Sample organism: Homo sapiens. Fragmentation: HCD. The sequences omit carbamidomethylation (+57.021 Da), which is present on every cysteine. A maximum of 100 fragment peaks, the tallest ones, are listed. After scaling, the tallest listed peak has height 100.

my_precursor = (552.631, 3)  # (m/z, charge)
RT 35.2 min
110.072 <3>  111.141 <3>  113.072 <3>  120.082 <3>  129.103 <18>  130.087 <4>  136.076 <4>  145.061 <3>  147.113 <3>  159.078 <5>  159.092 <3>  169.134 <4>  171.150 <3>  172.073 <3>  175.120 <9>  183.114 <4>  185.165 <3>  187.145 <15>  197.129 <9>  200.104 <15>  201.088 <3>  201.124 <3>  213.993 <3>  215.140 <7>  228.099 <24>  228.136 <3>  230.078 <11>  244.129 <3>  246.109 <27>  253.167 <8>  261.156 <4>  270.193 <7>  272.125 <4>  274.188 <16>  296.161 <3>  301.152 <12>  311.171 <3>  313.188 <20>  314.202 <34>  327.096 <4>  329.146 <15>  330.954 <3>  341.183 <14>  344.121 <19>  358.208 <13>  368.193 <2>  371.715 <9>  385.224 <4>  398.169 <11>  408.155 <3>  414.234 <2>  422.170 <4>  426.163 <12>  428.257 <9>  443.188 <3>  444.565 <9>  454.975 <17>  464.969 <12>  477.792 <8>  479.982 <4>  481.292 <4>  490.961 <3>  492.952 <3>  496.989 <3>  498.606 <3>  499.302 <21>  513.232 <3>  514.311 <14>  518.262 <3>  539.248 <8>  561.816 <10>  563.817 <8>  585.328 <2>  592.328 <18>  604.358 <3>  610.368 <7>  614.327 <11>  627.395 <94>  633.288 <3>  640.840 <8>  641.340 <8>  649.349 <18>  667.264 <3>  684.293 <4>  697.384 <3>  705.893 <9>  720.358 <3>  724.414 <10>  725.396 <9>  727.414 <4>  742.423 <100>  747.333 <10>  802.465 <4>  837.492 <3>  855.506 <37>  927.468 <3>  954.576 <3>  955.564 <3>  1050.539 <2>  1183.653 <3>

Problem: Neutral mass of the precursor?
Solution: The calculation (m/z − 1.00728) × 3 returns 1654.871 Da.

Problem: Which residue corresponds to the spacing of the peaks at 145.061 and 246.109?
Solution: Taking the difference yields 101.048, in agreement with threonine (T), residue mass 101.048.

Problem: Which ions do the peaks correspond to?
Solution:
y1 +K	147.11
y2 +N	261.16
y3 +P	358.21
y4 +R	514.31
y5 +L	627.40
y5++	314.20
y6 +N[Deamidated]	742.42
y6++	371.72
y7 +I	855.51
y7++	428.26
y8 +V	954.58
y8++	477.79
y10++ +GD	563.82
y11 +G	1183.65
y11++	592.33
y12++ +N	649.35
y13++ +L	705.89
b2 +SG	145.06
b3 +T	246.11
y1-H2O	129.10
y1-NH3	130.09
y2-NH3	244.13
y5-NH3	610.37
y6-NH3	725.40
y13-NH3++	697.38
b3-H2O	228.10
b4-H2O	341.18
b6-NH3	513.23
b8-H2O	684.29
b13-H2O++	640.84
int(GT)	159.08
int(NG)	172.07
int(TL-CO)	187.15
int(TL-H2O)	197.13
int(TL)	215.14
int(LN)	228.14
int(GGD)	230.08
int(LR)	270.19
int(GDV)	272.13
int(GGDV)	329.15
int(NGGD)	344.12
int(LRPN)	481.29
b13-H2O++ isotope	641.34

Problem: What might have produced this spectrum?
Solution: SGTLNGGDVIN[Deamidated]LRPNK [0.99]

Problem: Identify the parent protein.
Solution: Ras-related protein Rab-23 (RAB23, Q9ULC3), residues 206 to 221.